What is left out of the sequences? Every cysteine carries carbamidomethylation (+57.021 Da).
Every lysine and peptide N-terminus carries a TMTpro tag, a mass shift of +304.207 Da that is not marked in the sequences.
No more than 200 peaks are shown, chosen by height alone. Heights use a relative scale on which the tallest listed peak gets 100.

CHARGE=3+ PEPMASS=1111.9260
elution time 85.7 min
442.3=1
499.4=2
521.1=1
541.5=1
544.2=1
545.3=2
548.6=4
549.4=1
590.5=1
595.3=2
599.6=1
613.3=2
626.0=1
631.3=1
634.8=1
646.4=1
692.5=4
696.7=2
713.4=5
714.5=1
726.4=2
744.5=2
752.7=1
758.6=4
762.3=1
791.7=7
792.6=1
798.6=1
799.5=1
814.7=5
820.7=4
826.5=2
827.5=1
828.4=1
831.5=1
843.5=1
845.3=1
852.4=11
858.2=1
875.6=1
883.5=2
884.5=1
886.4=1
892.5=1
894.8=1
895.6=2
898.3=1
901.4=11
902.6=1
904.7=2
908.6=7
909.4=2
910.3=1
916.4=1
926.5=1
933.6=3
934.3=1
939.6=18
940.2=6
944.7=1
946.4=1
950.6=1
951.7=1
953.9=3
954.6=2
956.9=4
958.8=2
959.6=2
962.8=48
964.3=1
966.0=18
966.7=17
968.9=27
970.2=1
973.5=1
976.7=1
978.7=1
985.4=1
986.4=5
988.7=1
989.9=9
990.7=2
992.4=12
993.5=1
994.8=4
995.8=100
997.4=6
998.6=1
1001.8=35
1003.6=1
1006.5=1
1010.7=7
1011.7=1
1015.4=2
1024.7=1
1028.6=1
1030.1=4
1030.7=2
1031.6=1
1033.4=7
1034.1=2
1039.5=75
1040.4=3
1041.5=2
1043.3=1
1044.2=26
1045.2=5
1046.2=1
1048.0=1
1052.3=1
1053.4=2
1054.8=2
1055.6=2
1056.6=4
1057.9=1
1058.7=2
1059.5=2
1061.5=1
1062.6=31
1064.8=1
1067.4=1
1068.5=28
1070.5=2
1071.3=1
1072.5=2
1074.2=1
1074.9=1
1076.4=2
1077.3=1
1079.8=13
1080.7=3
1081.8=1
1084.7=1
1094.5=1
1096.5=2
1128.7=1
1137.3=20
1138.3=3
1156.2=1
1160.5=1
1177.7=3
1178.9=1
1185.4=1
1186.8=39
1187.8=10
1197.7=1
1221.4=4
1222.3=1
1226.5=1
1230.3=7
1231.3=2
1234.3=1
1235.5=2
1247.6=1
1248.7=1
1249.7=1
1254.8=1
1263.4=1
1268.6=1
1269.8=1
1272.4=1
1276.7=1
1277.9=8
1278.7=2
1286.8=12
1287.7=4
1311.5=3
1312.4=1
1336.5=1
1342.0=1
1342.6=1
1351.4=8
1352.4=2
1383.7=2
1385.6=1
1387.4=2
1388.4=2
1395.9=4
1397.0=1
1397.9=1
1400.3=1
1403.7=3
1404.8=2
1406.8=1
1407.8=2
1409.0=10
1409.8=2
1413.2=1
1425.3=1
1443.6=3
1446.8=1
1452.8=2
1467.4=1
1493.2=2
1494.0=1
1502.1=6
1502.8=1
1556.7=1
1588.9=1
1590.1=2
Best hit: HVGDLGNVTADKDGVADVSIEDSVISL
Match confidence: 99%
PTMs: only the fixed ones; Bonds covered: 18 of 26; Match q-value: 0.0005; Organism: Homo sapiens; Neutral mass: 3332.756 Da; Peptide ends: one end was not made by the enzyme; Order not shown by the fragments: H1-D4, G6-N7, V8-D11, S26-L27
Peaks accounted for:
mz,ion
499.4,b7(2+)
692.5,b11(2+)
713.4,b4
714.5,b4 isotope
826.5,b5
827.5,b5 isotope
901.4,b21(3+)
908.6,b12(2+)
939.6,b22(3+)
962.8,y9 or b23-18(3+)
966.0,b13(2+)
968.9,b23(3+)
994.8,b14(2+)
1001.8,b24(3+)
1039.5,b25(3+)
1044.2,b15(2+)
1068.5,b26(3+) or a8
1079.8,b16(2+)
1137.3,b17(2+)
1186.8,b18(2+)
1230.3,b19(2+)
1277.9,b20-18(2+)
1286.8,b20(2+)
1311.5,y23(2+)
1351.4,b21(2+)
1383.7,b11
1403.7,y14
1404.8,y14 isotope
1409.0,b22(2+)
1502.1,b24(2+)

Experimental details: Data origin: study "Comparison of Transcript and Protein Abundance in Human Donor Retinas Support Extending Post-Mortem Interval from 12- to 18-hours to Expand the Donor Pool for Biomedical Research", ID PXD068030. Sample organism: Homo sapiens. Protein digestion was performed with trypsin. Precursors were fragmented using CID; instrument: Orbitrap Eclipse. Fragments were measured at unit resolution, so match them within 0.5 m/z.